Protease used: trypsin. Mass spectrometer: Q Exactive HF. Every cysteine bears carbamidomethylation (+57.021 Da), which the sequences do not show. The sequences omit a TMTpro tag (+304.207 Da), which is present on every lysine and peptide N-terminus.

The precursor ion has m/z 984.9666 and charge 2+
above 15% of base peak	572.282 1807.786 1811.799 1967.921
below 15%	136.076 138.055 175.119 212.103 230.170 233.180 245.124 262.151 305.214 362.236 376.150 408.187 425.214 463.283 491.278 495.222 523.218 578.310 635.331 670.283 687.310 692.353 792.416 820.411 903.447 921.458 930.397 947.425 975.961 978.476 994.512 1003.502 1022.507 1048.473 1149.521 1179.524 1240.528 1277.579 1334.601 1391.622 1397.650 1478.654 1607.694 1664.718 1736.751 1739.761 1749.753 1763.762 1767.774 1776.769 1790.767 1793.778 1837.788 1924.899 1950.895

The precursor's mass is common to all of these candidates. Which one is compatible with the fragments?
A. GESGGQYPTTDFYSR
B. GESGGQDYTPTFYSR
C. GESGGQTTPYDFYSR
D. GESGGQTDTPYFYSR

C, i.e. GESGGQTTPYDFYSR. Matched ions (b and y): 18 for A, 17 for B, 22 for C and 19 for D.

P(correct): 99%
Peak identities:
ion	m/z
y1	175.119
y2	262.151
y3	425.214
y4	572.282
y5	687.310
y7	947.425
y8	1048.473
y9	1149.521
y10	1277.579
y11	1334.601
y12	1391.622
y13	1478.654
y14	1607.694
b1	362.236
b2	491.278
b3	578.310
b4	635.331
b5	692.353
b6	820.411
b7	921.458
b8	1022.507
b11	1397.650
y2-NH3	245.124
y3-NH3	408.187
y5-NH3	670.283
y7-NH3	930.397
b7-H2O	903.447
a2	463.283
a6	792.416
a8	994.512
parent-H2O²⁺	975.961
internal-PYD	376.150
internal-PYDF	523.218
imm. Y	136.076
whole tag	305.214